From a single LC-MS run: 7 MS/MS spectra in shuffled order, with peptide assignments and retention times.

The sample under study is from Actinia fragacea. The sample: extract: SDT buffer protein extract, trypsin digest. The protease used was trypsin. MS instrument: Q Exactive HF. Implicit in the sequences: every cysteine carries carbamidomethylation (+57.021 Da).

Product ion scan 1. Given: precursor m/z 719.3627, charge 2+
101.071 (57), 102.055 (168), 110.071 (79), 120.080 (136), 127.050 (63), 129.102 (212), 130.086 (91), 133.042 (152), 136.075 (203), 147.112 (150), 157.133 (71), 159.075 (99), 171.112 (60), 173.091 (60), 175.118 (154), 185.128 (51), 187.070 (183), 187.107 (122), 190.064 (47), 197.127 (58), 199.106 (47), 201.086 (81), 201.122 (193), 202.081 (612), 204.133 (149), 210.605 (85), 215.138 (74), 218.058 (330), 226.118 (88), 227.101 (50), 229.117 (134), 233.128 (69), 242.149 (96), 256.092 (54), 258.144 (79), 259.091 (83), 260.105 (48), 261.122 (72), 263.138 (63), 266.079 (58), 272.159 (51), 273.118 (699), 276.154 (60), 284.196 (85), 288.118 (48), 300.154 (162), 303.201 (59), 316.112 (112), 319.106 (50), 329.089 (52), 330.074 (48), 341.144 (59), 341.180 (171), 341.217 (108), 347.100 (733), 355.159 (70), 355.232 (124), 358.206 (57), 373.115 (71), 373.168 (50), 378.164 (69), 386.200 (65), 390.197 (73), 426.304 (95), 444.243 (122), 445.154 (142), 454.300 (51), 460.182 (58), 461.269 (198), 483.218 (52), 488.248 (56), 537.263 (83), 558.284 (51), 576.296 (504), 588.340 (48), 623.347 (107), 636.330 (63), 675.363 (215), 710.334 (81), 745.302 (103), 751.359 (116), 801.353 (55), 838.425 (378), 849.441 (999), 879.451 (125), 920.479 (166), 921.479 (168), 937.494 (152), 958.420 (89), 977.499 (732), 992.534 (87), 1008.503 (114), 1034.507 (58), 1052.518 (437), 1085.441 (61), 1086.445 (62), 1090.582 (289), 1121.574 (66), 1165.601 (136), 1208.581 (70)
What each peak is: b3+ (273.118), b2+ (202.081), y6+ (576.296), y10+ (1052.518), y8+ (838.425), y7+ (675.363), y1-H2O+ (129.102), immonium Y (136.075), y5+ (461.269), int AID (300.154), y9+ (937.494), y1+ (147.112), y2+ (204.133), y11+ (1165.601), y2-NH3+ (187.107), y5-NH3+ (444.243), y1-NH3+ (130.086), int GTV (258.144), int DVY (378.164), b4+ (386.200), y3+ (303.201), y10-H2O+ (1034.507), a4+ (358.206), b3-NH3+ (256.092), b5-H2O+ (483.218), y6-H2O+ (558.284), int VN[+0.9840]GT (373.168)
Suggested sequence: SNAIDVYVN[+0.9840]GTVGK
ID confidence: firm, 99%
Other contenders: none
RT (min): 41.1

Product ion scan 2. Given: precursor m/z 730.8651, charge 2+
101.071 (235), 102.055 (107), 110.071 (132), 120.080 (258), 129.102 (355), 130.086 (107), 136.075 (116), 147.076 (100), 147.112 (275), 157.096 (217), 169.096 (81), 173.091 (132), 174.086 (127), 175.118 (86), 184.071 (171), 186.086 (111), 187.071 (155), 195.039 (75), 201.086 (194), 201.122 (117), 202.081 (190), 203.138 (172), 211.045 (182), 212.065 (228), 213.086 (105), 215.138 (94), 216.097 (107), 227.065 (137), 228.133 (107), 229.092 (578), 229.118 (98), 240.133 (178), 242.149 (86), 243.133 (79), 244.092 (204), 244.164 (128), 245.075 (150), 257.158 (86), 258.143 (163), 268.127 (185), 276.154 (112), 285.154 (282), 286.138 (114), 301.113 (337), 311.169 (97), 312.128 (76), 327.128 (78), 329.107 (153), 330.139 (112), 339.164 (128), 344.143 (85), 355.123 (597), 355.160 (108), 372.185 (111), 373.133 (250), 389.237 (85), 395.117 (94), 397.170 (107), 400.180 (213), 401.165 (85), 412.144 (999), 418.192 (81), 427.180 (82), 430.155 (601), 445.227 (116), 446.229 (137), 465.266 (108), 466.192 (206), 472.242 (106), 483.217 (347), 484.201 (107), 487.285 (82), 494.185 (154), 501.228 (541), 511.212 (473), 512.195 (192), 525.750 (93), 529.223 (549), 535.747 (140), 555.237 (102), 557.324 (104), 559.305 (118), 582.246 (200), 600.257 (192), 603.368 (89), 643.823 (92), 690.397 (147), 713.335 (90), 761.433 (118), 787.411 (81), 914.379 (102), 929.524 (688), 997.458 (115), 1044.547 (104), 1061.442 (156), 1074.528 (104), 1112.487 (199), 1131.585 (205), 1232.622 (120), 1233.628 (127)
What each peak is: y9+ (929.524), b2+ (229.092), y1-H2O+ (129.102), y1+ (147.112), b2-NH3+ (212.065), y11+ (1131.585), y2-H2O+ (258.143), y6+ (690.397), y12+ isotope (1233.628), y12+ (1232.622), y7+ (761.433), y2+ (276.154), b3+ (330.139), y9++ (465.266), immonium E (102.055), y1-NH3+ (130.086), y10+ (1044.547), y5+ (603.368), y3+ (389.237), b3-H2O+ (312.128)
Suggested sequence: NNTSDPAASTLLEK
ID confidence: firm, 99%
Other contenders: none
RT (min): 31.7

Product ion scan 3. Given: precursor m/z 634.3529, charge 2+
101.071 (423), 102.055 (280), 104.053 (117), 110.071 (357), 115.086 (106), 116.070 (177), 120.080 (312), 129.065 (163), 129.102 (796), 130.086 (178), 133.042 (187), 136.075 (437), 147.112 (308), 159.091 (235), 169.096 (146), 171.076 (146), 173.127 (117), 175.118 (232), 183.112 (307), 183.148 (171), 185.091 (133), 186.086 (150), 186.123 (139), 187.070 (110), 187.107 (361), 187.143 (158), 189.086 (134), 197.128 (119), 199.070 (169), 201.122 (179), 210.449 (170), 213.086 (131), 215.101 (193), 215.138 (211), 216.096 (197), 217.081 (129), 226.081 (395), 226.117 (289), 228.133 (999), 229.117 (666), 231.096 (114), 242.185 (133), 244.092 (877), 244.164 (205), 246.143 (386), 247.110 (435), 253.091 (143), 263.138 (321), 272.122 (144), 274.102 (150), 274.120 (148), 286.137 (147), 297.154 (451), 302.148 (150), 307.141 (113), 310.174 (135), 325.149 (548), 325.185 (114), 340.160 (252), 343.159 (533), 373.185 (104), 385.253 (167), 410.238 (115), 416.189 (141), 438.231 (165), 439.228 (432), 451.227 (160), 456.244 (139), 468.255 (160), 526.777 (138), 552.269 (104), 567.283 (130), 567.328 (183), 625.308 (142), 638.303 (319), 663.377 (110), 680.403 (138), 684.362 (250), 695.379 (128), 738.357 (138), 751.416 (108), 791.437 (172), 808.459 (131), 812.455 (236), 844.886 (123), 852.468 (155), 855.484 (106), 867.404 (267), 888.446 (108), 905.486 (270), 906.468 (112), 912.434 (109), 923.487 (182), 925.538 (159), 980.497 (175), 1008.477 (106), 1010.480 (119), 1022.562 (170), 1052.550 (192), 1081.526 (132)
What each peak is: y2-H2O+ (228.133), b2+ (244.092), y2-NH3+ (229.117), b3-H2O+ (325.149), b3+ (343.159), int PQNV (439.228), immonium Q (101.071), b2-H2O+ (226.081), y2+ (246.143), a1+ (102.055), b8-H2O+ (905.486), int PQN (340.160), y6+ (684.362), y7+ (812.455), a2+ (216.096), b8+ (923.487), b7-H2O+ (791.437), b9+ (1022.562), b4-H2O+ (438.231), int KPQN (468.255), y8+ (925.538), b4+ (456.244), int PQNVQ (567.283), b8-NH3+ (906.468), b6-H2O+ (663.377)
Suggested sequence: ENVLKPQNVQV
ID confidence: firm, 99%
Other contenders: none
RT (min): 34.4

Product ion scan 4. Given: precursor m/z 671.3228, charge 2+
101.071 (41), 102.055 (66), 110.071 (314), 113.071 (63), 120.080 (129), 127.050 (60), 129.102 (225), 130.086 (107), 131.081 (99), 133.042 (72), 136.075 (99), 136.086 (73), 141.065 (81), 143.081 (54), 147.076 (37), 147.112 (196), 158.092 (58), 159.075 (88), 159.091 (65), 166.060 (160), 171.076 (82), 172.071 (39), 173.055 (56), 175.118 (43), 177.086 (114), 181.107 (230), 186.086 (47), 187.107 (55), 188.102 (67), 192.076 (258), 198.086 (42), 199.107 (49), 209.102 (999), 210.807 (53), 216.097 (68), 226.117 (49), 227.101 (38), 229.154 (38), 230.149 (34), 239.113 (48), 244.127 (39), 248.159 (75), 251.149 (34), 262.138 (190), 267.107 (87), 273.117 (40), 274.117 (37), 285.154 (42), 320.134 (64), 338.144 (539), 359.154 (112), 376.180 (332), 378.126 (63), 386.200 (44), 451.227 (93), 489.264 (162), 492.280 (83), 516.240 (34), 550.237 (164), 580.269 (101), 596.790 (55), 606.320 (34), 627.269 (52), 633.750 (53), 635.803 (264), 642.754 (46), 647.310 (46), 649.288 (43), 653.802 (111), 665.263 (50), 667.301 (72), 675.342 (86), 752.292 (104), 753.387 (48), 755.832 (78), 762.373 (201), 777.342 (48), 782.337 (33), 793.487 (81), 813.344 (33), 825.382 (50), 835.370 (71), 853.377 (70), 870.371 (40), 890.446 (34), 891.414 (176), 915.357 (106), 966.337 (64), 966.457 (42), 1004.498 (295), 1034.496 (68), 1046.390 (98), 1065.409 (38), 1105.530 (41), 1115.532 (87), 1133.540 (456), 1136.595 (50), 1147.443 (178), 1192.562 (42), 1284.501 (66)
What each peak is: b2+ (209.102), b3+ (338.144), y9+ (1133.540), y3+ (376.180), immonium H (110.071), y8+ (1004.498), y10++ (635.803), a2+ (181.107), y1-H2O+ (129.102), y6+ (762.373), y1+ (147.112), y2+ (262.138), y7+ (891.414), y4+ (489.264), y3-NH3+ (359.154), y1-NH3+ (130.086), b5+ (580.269), b4+ (451.227), int HE (267.107), y9-H2O+ (1115.532), y5+ (675.342), b6+ (667.301), b7-H2O+ (835.370), b7+ (853.377), immonium E (102.055), immonium W (159.091), b3-H2O+ (320.134), a7+ (825.382), int HE-CO (239.113), b6-H2O+ (649.288), b8+ (966.457), y2-H2O+ (244.127), int SW (274.117), int LESW (516.240)
Suggested sequence: AHELESWINDK
ID confidence: firm, 99%
Other contenders: none
RT (min): 33.4

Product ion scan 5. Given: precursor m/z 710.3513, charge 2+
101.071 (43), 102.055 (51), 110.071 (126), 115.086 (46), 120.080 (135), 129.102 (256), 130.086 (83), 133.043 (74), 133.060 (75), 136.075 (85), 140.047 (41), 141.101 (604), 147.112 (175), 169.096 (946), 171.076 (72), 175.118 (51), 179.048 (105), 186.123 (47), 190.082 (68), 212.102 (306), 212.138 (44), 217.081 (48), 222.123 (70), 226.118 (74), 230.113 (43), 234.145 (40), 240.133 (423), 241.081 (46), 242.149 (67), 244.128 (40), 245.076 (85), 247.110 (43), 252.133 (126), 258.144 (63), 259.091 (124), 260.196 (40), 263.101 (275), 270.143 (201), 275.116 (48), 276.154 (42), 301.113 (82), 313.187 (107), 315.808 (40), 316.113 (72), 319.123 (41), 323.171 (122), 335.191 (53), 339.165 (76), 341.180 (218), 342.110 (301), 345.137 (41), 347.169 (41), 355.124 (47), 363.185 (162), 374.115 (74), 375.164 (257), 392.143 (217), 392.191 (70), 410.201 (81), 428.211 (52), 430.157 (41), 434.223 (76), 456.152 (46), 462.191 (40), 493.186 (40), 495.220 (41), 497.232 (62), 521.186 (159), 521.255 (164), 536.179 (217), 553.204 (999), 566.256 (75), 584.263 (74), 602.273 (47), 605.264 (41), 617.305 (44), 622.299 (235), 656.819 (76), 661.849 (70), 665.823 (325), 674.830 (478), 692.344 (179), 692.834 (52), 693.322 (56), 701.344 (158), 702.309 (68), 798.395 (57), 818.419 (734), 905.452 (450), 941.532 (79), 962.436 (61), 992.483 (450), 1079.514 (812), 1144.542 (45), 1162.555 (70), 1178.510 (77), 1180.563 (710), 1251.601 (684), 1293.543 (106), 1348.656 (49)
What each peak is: b2+ (169.096), y11+ (1079.514), y8+ (818.419), y12+ (1180.563), y13+ (1251.601), a2+ (141.101), y14++ (674.830), y10+ (992.483), y9+ (905.452), b3+ (240.133), y14-H2O++ (665.823), y1-H2O+ (129.102), y6+ (622.299), b4+ (341.180), int PAT (270.143), y1+ (147.112), y5+ (521.255), y3+ (363.185), precursor-H2O++ (701.344), int PAT-H2O (252.133), b4-H2O+ (323.171), a4+ (313.187), y1-NH3+ (130.086), b5-H2O+ (410.201), y4+ (434.223), b7-H2O+ (584.263), b3-H2O+ (222.123), y12-H2O+ (1162.555), y2-H2O+ (258.144), b6-H2O+ (497.232), b9+ (798.395), b5+ (428.211), immonium E (102.055), y14+ (1348.656), int SE (217.081), b7+ (602.273), b13+ (1144.542), y13-H2O++ (617.305), a3+ (212.138), y2+ (276.154)
Suggested sequence: APATSSSPVTSASEK
ID confidence: firm, 99%
Other contenders: none
RT (min): 14.2

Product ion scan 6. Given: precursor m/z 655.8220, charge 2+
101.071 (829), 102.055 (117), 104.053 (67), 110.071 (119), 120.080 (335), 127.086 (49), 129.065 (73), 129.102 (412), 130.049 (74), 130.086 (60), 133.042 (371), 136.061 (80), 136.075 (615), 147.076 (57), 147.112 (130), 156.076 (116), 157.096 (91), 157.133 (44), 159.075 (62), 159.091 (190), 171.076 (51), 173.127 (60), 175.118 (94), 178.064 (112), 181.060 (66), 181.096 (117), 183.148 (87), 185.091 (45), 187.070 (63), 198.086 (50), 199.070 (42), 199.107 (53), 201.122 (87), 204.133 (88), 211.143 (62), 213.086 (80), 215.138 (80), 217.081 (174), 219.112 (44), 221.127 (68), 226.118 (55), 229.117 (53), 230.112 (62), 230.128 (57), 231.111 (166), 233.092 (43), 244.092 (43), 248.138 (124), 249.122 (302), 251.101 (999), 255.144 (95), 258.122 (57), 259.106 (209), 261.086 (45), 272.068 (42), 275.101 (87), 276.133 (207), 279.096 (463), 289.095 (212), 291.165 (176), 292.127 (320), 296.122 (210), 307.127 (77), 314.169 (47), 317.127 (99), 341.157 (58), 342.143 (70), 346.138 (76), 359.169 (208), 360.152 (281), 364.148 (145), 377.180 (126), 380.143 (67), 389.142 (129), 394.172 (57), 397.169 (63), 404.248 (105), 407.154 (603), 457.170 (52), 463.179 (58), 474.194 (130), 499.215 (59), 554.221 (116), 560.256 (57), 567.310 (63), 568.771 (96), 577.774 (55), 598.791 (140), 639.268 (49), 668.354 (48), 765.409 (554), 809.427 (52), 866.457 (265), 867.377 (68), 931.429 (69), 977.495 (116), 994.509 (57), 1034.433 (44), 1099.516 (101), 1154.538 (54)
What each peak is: immonium Q (101.071), immonium Y (136.075), y7+ (765.409), a2+ (129.102), immonium C(cam) (133.042), y8+ (866.457), y3+ (291.165), y1+ (147.112), y9-NH3+ (977.495), y4+ (404.248), b3+ (317.127), y10-H2O++ (568.771), b2+ (157.096), y2+ (204.133), y5+ (567.310), y1-NH3+ (130.086), y9+ (994.509), y10++ (577.774), y10+ (1154.538), y6+ (668.354)
Suggested sequence: GVCQTPTYLSGK
ID confidence: firm, 99%
Other contenders: none
RT (min): 27.0

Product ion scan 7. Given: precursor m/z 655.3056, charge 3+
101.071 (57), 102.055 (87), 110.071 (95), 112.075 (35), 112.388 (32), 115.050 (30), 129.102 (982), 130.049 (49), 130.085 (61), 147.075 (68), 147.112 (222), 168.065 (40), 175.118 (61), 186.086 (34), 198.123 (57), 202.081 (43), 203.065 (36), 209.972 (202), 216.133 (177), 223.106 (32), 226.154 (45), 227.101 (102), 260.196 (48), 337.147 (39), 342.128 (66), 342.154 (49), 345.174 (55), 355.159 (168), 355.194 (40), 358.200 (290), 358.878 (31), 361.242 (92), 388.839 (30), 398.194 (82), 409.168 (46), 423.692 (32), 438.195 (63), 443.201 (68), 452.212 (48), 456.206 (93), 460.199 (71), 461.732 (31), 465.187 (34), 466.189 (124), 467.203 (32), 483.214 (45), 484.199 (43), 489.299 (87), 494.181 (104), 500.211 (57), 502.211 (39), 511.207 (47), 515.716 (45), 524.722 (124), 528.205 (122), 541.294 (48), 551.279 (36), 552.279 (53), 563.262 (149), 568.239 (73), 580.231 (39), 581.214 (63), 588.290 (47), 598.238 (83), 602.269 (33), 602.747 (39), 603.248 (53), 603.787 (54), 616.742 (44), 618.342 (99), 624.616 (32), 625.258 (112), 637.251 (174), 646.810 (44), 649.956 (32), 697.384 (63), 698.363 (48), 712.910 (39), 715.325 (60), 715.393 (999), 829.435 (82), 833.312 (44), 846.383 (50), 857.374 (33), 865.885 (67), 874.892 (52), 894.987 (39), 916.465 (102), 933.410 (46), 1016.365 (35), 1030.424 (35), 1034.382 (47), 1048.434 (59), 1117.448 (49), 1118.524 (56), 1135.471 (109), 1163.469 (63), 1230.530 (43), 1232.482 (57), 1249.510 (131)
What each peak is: y6+ (715.393), y1-H2O+ (129.102), y6++ (358.200), y1+ (147.112), int PEQ (355.159), b11+ (1249.510), b9++ (524.722), b11++ (625.258), b10+ (1135.471), y8+ (916.465), y5+ (618.342), int PEQT (456.206), y3+ (361.242), y4+ (489.299), immonium E (102.055), y7+ (829.435), b10++ (568.239), int KESN[+0.9840] (460.199), y6-H2O+ (697.384), y1-NH3+ (130.085), b9+ (1048.434), immonium Q (101.071), b11-NH3+ (1232.482), y10+ (1118.524), int KES (345.174), b7+ (846.383), b10-H2O+ (1117.448), y6-NH3+ (698.363), y2+ (260.196), b8+ (933.410), b9-H2O++ (515.716), b11-NH3++ (616.742), y11-NH3+ (1230.530), int PEQ-H2O (337.147), int EEDK (502.211), b9-H2O+ (1030.424), b7++ (423.692), b8++ (467.203)
Suggested sequence: SEEDKKESN[+0.9840]SNPEQTIK
ID confidence: firm, 99%
Other contenders: none
RT (min): 9.6